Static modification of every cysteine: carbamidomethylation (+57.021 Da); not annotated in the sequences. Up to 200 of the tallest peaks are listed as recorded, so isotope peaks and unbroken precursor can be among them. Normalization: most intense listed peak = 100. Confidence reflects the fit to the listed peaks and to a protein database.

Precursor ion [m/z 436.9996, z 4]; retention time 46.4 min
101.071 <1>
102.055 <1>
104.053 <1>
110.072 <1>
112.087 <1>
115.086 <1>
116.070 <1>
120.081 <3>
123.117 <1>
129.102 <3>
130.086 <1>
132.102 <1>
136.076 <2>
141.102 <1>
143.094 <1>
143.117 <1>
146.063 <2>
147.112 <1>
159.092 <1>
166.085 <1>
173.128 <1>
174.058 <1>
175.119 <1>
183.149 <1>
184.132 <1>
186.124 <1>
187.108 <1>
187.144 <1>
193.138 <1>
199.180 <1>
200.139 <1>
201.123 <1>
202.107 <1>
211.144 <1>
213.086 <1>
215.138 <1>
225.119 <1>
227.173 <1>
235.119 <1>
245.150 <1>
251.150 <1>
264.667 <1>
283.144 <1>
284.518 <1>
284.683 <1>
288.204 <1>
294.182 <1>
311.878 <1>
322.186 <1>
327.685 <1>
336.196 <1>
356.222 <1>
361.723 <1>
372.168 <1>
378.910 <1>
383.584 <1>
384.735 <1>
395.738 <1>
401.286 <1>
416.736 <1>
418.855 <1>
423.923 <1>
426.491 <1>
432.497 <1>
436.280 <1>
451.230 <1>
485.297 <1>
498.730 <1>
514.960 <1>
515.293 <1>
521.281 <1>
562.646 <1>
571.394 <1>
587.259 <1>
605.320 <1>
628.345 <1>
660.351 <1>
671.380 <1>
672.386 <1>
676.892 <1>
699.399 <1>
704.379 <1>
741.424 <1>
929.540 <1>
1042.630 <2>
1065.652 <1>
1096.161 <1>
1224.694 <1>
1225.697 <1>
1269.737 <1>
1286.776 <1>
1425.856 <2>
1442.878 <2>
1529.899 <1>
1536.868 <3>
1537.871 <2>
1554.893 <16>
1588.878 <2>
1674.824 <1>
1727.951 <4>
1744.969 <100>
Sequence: [+42.0106]-MERQVLRLRQAFR
ID confidence: 60%
Could also be: something unlisted (confidence 40%)
Marked peaks: 175.119: y1, 322.186: y2, 521.281: y4, 395.738: y6^2, 1286.776: y10, 1442.878: y11, 174.058: b1, 587.259: b4, 1224.694: b9, 676.892: b10^2, 660.351: y5-NH3, 929.540: y7-NH3, 1042.630: y8-NH3, 1269.737: y10-NH3, 1425.856: y11-NH3, 1554.893: y12-NH3, 146.063: a1, 432.497: prec-H2O^4, 1744.969: prec, 101.071: imm Q, 102.055: imm E, 104.053: imm M, 112.087: imm R-NH3, 120.081: imm F, 1225.697: b9 13C

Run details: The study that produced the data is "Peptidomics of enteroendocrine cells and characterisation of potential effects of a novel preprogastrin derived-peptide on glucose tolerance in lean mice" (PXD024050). The material is from Mus musculus. Data were acquired on peptides that had not been treated with a protease. Tandem mass spectra were obtained on Q Exactive.